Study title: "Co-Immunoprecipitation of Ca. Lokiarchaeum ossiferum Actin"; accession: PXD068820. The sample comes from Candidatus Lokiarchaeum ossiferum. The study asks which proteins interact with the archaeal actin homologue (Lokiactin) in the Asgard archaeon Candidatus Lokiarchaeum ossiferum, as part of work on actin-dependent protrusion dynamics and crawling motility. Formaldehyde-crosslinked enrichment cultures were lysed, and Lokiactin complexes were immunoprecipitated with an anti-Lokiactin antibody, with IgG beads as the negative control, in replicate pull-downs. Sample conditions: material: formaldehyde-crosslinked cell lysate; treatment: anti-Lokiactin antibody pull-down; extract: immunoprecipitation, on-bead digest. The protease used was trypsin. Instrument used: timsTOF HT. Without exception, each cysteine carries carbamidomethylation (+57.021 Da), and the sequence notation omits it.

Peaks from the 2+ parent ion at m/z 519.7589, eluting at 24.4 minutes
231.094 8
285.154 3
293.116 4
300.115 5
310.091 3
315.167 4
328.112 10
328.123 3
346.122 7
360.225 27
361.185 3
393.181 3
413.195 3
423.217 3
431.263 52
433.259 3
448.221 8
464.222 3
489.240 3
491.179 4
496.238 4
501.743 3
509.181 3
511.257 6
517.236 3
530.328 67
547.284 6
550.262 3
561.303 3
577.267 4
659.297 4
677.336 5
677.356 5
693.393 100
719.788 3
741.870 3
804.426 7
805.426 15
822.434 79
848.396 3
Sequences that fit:
- DTEYVANVK (confident, 99%)
Modified residues: none
Theoretical neutral mass: 1037.5029 Da
Mass error: +0.3 ppm
Explained intensity: 76%
Protein: DUF11 domain-containing protein (NEF87_004105, A0ABY6HWE5)
Location: 627-635
Organism: Candidatus Lokiarchaeum
Precursor neutral mass: 1037.503 Da
Identified fragments:
360.225: y3
431.263: y4
530.328: y5
693.393: y6
822.434: y7
346.122: b3
509.181: b4
804.426: y7-H2O
328.112: b3-H2O
491.179: b4-H2O
285.154: internal VAN
448.221: internal YVAN